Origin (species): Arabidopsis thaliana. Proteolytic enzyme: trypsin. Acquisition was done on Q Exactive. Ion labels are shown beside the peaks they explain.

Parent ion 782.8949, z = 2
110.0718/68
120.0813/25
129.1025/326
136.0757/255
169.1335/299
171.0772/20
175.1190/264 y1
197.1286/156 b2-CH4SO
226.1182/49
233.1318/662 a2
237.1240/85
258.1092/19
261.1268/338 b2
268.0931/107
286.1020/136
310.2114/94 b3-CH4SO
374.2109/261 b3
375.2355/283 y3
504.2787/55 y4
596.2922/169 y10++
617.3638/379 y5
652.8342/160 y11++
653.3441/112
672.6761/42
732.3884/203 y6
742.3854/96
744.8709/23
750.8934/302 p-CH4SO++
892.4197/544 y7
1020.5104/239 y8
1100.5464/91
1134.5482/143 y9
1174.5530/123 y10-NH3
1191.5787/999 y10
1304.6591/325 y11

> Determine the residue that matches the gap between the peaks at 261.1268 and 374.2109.
The spacing comes out at 113.0841. That corresponds to leucine or isoleucine (L/I), residue mass 113.0841.

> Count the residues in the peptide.
Residue count: 13.

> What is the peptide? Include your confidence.
#1 M[+15.9949]LIGNKC[+57.0215]DLESIR 99%